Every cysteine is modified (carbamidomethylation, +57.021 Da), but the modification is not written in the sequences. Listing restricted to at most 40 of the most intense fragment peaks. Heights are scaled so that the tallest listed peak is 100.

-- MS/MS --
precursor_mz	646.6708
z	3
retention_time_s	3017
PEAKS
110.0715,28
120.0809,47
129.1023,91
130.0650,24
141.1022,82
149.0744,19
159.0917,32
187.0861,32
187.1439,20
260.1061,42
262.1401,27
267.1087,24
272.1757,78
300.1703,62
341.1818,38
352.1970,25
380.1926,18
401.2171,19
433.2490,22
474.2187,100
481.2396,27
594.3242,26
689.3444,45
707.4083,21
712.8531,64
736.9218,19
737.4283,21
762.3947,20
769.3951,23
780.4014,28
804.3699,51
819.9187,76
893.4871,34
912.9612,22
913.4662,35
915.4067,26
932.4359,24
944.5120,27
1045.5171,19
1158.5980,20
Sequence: LWTIHELLQDSKPDKD, probability 0.99
PTMs: none; Precursor mass error: +0.6 ppm; Backbone bonds with an ion: 11 of 15; Neutral mass: 1936.991 Da; Residues the ladder does not order: H5-E6, S11-K12, P13-D14, K15-D16
Annotated peaks:
  474.2187 y4
  272.1757 a2
  819.9187 y14 2+
  712.8531 y12 2+
  300.1703 b2
  804.3699 y7
  689.3444 y6
  341.1818 internal KPD
  913.4662 y15 2+ 13C
  893.4871 b7
  159.0917 Imm-W
  110.0715 Imm-H
  780.4014 b6
  481.2396 internal TIHE
  262.1401 y2
  915.4067 y8-NH3
  352.1970 internal TIH
  932.4359 y8
  267.1087 internal HE
  769.3951 y13 2+
  912.9612 y15 2+
  762.3947 b6-H2O
  1158.5980 y10
  401.2171 b3
  1045.5171 y9
  380.1926 internal IHE

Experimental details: The sample derives from Homo sapiens. Which fragmentation method? HCD.